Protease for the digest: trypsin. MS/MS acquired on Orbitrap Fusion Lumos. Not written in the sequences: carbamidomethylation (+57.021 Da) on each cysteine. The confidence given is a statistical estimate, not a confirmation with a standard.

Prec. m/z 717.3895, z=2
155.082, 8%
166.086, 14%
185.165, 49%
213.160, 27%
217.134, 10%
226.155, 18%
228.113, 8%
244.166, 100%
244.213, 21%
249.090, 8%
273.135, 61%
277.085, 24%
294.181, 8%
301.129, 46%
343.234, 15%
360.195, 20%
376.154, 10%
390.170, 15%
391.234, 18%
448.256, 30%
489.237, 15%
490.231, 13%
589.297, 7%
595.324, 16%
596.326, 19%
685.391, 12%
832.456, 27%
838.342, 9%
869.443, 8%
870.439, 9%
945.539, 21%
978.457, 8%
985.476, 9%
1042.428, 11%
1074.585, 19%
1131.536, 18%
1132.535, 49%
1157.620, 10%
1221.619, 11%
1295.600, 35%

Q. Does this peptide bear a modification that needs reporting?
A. Yes, specifically oxidation on M3.

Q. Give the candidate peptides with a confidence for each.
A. IVM(ox)ELFNDIVPK
Certainty: high, 99%

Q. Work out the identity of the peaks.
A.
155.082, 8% [n/a]
166.086, 14% [n/a]
185.165, 49% [a2]
213.160, 27% [b2]
217.134, 10% [n/a]
226.155, 18% [y2-H2O]
228.113, 8% [n/a]
244.166, 100% [y2]
244.213, 21% [n/a]
249.090, 8% [n/a]
273.135, 61% [n/a]
277.085, 24% [n/a]
294.181, 8% [n/a]
301.129, 46% [n/a]
343.234, 15% [y3]
360.195, 20% [b3]
376.154, 10% [int VM(ox)E]
390.170, 15% [int M(ox)EL]
391.234, 18% [n/a]
448.256, 30% [n/a]
489.237, 15% [b4]
490.231, 13% [int LFND]
589.297, 7% [n/a]
595.324, 16% [n/a]
596.326, 19% [n/a]
685.391, 12% [y6]
832.456, 27% [y7]
838.342, 9% [n/a]
869.443, 8% [n/a]
870.439, 9% [n/a]
945.539, 21% [y8]
978.457, 8% [b8]
985.476, 9% [n/a]
1042.428, 11% [n/a]
1074.585, 19% [y9]
1131.536, 18% [n/a]
1132.535, 49% [n/a]
1157.620, 10% [y10-CH4SO]
1221.619, 11% [y10]
1295.600, 35% [n/a]

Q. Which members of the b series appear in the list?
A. b2, b3, b4 and b8.

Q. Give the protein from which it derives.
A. Peptidyl-prolyl cis-trans isomerase (EHI_125840, A0A8U0WPD6), residues 20 to 31.

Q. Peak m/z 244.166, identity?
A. m/z: 244.166 | Ion: y2 | Description: the last 2 residues (PK), charge 1+

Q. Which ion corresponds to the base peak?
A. For m/z 244.166, the assignment is y2: the last 2 residues (PK), charge 1+.